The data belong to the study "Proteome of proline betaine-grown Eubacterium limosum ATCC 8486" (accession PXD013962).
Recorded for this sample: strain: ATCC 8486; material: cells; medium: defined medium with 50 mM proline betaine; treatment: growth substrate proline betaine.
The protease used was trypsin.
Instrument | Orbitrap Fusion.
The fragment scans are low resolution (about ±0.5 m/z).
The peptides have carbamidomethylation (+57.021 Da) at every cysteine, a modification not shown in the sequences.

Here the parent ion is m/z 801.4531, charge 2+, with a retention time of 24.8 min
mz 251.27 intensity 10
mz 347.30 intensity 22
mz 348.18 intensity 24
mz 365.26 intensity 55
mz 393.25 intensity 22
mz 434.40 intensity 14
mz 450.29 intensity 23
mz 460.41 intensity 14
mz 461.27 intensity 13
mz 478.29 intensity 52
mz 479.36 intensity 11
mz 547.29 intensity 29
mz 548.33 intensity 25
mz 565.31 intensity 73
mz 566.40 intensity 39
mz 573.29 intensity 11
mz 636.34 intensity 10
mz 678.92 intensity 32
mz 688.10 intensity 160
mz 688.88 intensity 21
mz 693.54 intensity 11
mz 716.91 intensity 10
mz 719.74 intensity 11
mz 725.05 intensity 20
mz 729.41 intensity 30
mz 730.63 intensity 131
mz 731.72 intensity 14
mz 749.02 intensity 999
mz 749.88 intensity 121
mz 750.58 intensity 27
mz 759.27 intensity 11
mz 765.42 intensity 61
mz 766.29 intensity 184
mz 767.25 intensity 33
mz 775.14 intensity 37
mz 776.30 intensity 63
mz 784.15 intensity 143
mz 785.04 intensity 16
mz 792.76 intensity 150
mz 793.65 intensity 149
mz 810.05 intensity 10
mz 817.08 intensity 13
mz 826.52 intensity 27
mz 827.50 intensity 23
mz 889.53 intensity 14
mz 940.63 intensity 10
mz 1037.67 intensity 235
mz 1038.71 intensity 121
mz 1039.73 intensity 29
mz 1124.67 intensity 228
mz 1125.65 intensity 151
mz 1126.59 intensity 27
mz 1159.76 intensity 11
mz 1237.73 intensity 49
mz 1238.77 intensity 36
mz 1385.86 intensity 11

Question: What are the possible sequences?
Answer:
1. LNHLSPNPGVEIIAK (confidence 99%)

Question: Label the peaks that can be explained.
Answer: y7 729.41; y8 826.52; y10 1037.67; y11 1124.67; y12 1237.73; y13 2+ 688.10; b4 478.29; b5 565.31; b7 776.30; y13-H2O 2+ 678.92; b3-H2O 347.30; b3-NH3 348.18; b5-H2O 547.29; a4 450.29; parent-H2O 2+ 792.76; b4 iso1 479.36; y10 iso1 1038.71; y11 iso1 1125.65; y12 iso1 1238.77